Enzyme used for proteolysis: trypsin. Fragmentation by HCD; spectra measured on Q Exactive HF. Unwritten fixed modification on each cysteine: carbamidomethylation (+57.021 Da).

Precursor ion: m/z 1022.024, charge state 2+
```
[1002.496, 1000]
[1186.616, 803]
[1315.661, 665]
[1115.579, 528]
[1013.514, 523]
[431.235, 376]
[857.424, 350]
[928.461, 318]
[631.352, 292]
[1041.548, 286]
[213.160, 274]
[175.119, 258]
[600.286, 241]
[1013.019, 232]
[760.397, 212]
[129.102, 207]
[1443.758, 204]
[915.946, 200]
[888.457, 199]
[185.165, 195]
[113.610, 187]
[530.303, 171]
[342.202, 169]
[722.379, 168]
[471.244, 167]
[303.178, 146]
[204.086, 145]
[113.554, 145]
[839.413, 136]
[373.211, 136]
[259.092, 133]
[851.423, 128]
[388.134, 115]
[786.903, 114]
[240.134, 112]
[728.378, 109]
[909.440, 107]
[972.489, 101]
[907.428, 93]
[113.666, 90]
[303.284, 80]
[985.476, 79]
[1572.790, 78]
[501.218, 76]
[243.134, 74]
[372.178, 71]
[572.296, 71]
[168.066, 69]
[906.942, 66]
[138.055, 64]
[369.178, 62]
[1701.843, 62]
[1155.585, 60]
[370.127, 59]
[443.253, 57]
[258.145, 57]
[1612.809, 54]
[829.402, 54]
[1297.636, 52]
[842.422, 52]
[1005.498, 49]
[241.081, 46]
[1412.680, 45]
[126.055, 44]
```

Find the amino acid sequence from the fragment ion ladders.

Precursor record: m/z 1022.024 | charge 2+ | neutral mass 2042.033 Da.

Stepping through the y ions from the C-terminus, beginning from water plus a proton (19.018):
y1 175.119: +156.101 = R
y2 303.178: +128.059 = Q
y3 431.235: +128.057 = Q
y4 530.303: +99.068 = V
y5 631.352: +101.049 = T
y6 760.397: +129.045 = E
y7 888.457: +128.060 = Q
y8 1002.496: +114.039 = N
y9 1115.579: +113.083 = L/I
y10 1186.616: +71.037 = A
y11 1315.661: +129.045 = E
y12 1443.758: +128.097 = K
y13 1572.790: +129.032 = E
y14 1701.843: +129.053 = E
Subtract the last y ion from the whole peptide (MH+): 341.20 = residues left unassigned

b series read N-terminus first; origin at a proton (1.007):
b2 213.160: +212.153 = a gap (could be L/I + V, in either order)
b3 342.202: +129.042 = E
b4 471.244: +129.042 = E
b5 600.286: +129.042 = E
b6 728.378: +128.092 = K
b7 857.424: +129.046 = E
b8 928.461: +71.037 = A
b9 1041.548: +113.087 = L/I
b10 1155.585: +114.037 = N
b12 1412.680: +257.095 = a gap (could be C(+57.02) + P, or E + Q, in either order)
b14 1612.809: +200.129 = a gap (could be L/I + S, or T + V, in either order)
End of the b ladder to MH+ - H2O: 412.22 = residues left unassigned

The steps fix [212.153 Da]EEEKEALNQETVQQR, where a mass stands for residues that they leave open. I and L are not distinguished.

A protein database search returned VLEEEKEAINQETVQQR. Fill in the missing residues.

VL weighs 212.152, for the gap of 212.153.
Calculated mass 2042.028 Da; observed 2042.033 Da.

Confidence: very high
Peak annotations:
* 175.119 = y1
* 185.165 = a2
* 213.160 = b2
* 240.134 = int(EK-H2O)
* 241.081 = int(EE-H2O)
* 243.134 = int(LE)
* 258.145 = int(EK)
* 259.092 = int(EE)
* 303.178 = y2
* 342.202 = b3
* 370.127 = int(EEE-H2O)
* 372.178 = int(LEE)
* 388.134 = int(EEE)
* 431.235 = y3
* 443.253 = a4
* 471.244 = b4
* 501.218 = int(LEEE)
* 530.303 = y4
* 572.296 = a5
* 600.286 = b5
* 631.352 = y5
* 722.379 = y12++
* 728.378 = b6
* 760.397 = y6
* 786.903 = y13++
* 839.413 = b7-H2O
* 842.422 = y14-H2O++
* 851.423 = y14++
* 857.424 = b7
* 888.457 = y7
* 906.942 = y15-H2O++
* 907.428 = y15-NH3++
* 915.946 = y15++
* 928.461 = b8
* 972.489 = y16++
* 985.476 = y8-NH3
* 1002.496 = y8
* 1013.019 = parent-H2O++
* 1013.514 = parent-NH3++
* 1041.548 = b9
* 1115.579 = y9
* 1155.585 = b10
* 1186.616 = y10
* 1297.636 = y11-H2O
* 1315.661 = y11
* 1412.680 = b12
* 1443.758 = y12
* 1572.790 = y13
* 1612.809 = b14
* 1701.843 = y14